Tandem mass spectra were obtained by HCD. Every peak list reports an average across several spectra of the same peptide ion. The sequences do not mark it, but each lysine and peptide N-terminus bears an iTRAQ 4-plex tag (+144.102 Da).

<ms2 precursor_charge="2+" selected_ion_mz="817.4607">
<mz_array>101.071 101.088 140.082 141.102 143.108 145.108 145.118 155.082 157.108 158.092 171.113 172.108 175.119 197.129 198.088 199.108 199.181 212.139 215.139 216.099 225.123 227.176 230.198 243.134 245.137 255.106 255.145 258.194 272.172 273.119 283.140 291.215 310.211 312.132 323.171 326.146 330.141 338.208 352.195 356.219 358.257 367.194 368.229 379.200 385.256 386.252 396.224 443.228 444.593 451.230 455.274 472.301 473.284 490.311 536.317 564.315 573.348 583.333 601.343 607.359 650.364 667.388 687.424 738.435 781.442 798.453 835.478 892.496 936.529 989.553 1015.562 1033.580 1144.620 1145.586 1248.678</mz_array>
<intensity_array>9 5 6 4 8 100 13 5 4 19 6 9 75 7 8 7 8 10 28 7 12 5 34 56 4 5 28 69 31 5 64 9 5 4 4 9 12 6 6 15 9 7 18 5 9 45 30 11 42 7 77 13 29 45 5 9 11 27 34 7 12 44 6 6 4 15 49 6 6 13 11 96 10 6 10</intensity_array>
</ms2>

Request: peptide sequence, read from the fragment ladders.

The precursor is at m/z 817.4607, its charge is 2+, and its neutral mass is 1632.907 Da.

y ions in order from the C-terminus, measured from water plus a proton (19.018):
y1 175.119: +156.101 = R
y2 272.172: +97.053 = P
y3 385.256: +113.084 = L/I
y? 667.388: +282.132 = unidentified residues
y? 835.478: +168.090 = a mass that would fit A + P
y? 936.529: +101.051 = T
y? 1033.580: +97.051 = P
y? 1248.678: +215.098 = a mass that would fit N + T, or Q + S
The whole peptide (MH+) lies 385.24 above the last y ion, matching a mass that would fit L/I + Q, after taking off the terminal +144.10

The b-ion series, read from the N-terminus, with a start of 1.007 (one proton):
b1 258.194: +257.187 = L/I with the terminal +144.10
b2 386.252: +128.058 = Q
b3 473.284: +87.032 = S
b4 601.343: +128.059 = Q

Together the steps give LQSQPT<168.090><282.132>LPR, with each open stretch written as its mass. I and L are not distinguished.

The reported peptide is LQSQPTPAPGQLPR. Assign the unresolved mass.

PA accounts for the 168.090 gap (calc. 168.090).
PGQ accounts for the 282.132 gap (calc. 282.133).
Calculated mass 1632.907 Da; observed 1632.907 Da.

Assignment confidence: 99%
Fragment assignments: 101.07 immonium Q | 145.11 tag ion | 155.08 internal-PG | 157.11 y(1)-H2O+ | 158.09 y(1)-NH3+ | 171.11 internal-PT-CO | 175.12 y(1)+ | 198.09 internal-QS-H2O | 199.11 internal-PT | 216.10 internal-QS | 230.20 a(1)+ | 255.15 y(2)-NH3+ | 258.19 b(1)+ | 272.17 y(2)+ | 283.14 internal-PGQ | 323.17 internal-PAPG | 358.26 a(2)+ | 367.19 internal-PTPA | 385.26 y(3)+ | 386.25 b(2)+ | 396.22 internal-PGQL | 451.23 internal-PAPGQ | 455.27 b(3)-H2O+ | 473.28 b(3)+ | 564.32 internal-PAPGQL | 573.35 a(4)+ | 583.33 b(4)-H2O+ | 601.34 b(4)+ | 650.36 y(6)-NH3+ | 667.39 y(6)+ | 835.48 y(8)+ | 936.53 y(9)+ | 1015.56 y(10)-H2O+ | 1033.58 y(10)+ | 1144.62 y(11)-NH3+ | 1248.68 y(12)+